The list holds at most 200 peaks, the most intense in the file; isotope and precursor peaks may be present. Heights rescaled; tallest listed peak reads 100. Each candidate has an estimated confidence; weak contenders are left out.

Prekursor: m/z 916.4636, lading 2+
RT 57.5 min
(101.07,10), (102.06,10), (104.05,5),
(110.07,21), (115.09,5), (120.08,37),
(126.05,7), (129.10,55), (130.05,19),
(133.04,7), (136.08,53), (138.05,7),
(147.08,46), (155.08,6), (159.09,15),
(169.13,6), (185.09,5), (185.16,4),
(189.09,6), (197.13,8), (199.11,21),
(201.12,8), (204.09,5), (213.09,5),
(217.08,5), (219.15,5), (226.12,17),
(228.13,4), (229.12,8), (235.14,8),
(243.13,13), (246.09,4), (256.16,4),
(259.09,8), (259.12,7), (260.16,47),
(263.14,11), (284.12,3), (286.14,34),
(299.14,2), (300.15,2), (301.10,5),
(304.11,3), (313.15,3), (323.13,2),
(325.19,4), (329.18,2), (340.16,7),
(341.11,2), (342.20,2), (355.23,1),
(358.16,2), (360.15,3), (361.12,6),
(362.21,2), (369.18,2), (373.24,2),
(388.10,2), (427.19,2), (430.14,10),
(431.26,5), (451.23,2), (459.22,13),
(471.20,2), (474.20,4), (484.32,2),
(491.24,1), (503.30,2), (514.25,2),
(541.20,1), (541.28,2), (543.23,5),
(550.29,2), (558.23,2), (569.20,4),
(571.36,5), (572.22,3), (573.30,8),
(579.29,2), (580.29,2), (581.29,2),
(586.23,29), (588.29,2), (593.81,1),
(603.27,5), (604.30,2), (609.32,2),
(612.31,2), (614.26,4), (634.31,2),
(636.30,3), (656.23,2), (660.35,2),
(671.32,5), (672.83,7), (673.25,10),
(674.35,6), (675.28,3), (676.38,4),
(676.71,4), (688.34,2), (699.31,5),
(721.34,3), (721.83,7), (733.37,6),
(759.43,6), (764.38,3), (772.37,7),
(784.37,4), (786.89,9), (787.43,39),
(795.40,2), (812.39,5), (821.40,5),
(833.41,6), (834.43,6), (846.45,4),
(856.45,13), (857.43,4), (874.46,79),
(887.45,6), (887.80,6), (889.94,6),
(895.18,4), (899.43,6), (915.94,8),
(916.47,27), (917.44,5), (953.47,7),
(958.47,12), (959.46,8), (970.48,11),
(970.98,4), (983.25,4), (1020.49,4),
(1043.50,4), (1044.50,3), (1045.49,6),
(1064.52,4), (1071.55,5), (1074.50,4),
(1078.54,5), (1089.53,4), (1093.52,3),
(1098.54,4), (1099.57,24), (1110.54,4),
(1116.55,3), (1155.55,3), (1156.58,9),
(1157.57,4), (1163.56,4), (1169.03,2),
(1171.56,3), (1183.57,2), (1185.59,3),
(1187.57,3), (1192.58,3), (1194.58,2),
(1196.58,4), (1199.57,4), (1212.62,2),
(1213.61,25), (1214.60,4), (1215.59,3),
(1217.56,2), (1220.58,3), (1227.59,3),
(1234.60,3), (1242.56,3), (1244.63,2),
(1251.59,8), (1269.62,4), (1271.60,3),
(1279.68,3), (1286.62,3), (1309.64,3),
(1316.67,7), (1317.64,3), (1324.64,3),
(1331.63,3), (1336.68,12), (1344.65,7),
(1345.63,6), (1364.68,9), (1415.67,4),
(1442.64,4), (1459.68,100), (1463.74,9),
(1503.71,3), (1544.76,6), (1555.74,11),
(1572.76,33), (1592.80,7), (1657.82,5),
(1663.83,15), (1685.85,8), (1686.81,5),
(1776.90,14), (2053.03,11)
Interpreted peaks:
- y1 +Q, 147.08
- y2 +L, 260.16
- y3 +I, 373.24
- y8, 958.47
- y9 +S, 1045.49
- b2 +ST, 189.09
- b3 +D, 304.11
- b5 +LR, 573.30
- b6 +T, 674.35
- b7 +I, 787.43
- b8 +S, 874.46
- b10 +PQ, 1099.57
- b10^2+, 550.29
- b11 +N, 1213.61
- b12 +M, 1344.65
- b12^2+, 672.83
- b13 +D, 1459.68
- b14 +I, 1572.76
- b14^2+, 786.89
- b15 +L, 1685.85
- y1-NH3, 130.05
- y2-NH3, 243.13
- y3-H2O, 355.23
- b8-H2O, 856.45
- b8-NH3, 857.43
- b10-H2O^2+, 541.28
- b11-NH3, 1196.58
- b13-NH3, 1442.64
- b13-H2O^2+, 721.34
- b13-NH3^2+, 721.83
- b14-NH3, 1555.74
- b15-H2O^2+, 834.43
- a7, 759.43
- a14, 1544.76
- int SP, 185.09
- int IS, 201.12
- int TD, 217.08
- int PQ, 226.12
- int DL, 229.12
- int NM, 246.09
- int SPQ, 313.15
- int PQN, 340.16
- int DIL, 342.20
- int MDI, 360.15
- int NMD, 361.12
- int SPQN, 427.19
- int NMDI, 474.20
- int LRTI, 484.32
- int PQNMD, 586.23
- int PQNMDI, 699.31
- M immonium, 104.05
Best match: STDLRTISPQNMDILQ [confident]
Monoisotopic mass: 1830.9146 Da; Mass error: -1.0 ppm; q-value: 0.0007; Source protein: Alpha-N-acetylgalactosaminidase (Naga, Q9QWR8); Protein positions: 283-298

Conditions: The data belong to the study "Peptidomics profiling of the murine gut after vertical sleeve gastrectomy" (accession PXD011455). Species: Mus musculus. Tissue homogenised in 6M guanidine HCl, proteins precipitated with 80% acetonitrile, HLB micro-elution SPE, reduction and alkylation; nano and normal flow LC-MS/MS on Ultimate 3000 with Q Exactive Plus, data-dependent acquisition, intact peptide search. Digestion protocol: none (no protease).